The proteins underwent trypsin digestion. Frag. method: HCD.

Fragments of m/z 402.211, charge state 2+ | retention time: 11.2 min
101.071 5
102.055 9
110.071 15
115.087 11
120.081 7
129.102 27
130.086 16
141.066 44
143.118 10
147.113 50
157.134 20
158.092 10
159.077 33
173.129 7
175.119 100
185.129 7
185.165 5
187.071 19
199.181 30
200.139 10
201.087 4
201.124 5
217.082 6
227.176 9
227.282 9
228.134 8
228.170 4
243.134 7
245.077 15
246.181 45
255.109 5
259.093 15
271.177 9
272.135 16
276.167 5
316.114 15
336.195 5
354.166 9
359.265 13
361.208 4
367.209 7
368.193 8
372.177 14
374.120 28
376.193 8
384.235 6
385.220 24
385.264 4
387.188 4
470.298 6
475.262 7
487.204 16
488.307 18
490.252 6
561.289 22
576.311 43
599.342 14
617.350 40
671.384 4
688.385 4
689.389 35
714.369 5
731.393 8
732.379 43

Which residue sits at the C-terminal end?
Lysine, i.e. K.

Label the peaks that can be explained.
{"147.113": "y1 +K", "246.181": "y2 +V", "359.265": "y3 +L", "488.307": "y4 +E", "617.350": "y5 +E", "732.379": "y6 +D", "187.071": "b2 +AD", "316.114": "b3 +E", "129.102": "y1-H2O", "130.086": "y1-NH3", "228.170": "y2-H2O", "470.298": "y4-H2O", "599.342": "y5-H2O", "714.369": "y6-H2O", "159.077": "a2", "354.166": "internal-EEL-H2O", "372.177": "internal-EEL", "374.120": "internal-DEE", "487.204": "internal-DEEL", "102.055": "imm(E)"}

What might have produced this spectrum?
ADEELVK [high, 99%]

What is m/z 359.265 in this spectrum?
m/z 359.265 is y3: the last 3 residues (LVK), charge 1+.

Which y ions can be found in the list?
y1, y2, y3, y4, y5 and y6.

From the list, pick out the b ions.
b2 and b3.